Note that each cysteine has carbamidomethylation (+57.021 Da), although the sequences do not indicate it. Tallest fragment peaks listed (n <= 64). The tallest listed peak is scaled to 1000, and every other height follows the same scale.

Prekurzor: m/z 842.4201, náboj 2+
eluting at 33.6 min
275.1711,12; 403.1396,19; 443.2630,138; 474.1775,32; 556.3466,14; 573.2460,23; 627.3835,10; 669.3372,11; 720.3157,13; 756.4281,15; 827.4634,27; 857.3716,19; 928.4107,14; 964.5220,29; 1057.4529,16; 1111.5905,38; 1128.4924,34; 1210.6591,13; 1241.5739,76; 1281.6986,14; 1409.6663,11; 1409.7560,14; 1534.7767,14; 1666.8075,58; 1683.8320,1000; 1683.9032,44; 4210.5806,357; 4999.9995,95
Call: CNQAVFHAEAIPAAGK
Assignment confidence: almost certain, 99%
PTMs: only the fixed ones
Formula: C73H114N22O22S
Calculated monoisotopic mass: 1682.8199 Da
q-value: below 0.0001
Residues whose order the peaks leave open: C1-N2, P12-A13, A14-K16
Ion assignments: y3 (275.1711), b3 (403.1396), y5 (443.2630), b4 (474.1775), y6 (556.3466), b5 (573.2460), y7 (627.3835), b6 (720.3157), y8 (756.4281), y9 (827.4634), b7 (857.3716), b8 (928.4107), y10 (964.5220), b9 (1057.4529), y11 (1111.5905), b10 (1128.4924), y12 (1210.6591), b11 (1241.5739), y13 (1281.6986), b13 (1409.6663), y14 (1409.7560), precursor (1683.8320)

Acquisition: Source organism: Adineta vaga. Experimental condition: material: whole animal soluble protein extract. The protease here was trypsin. MS instrument: timsTOF Pro.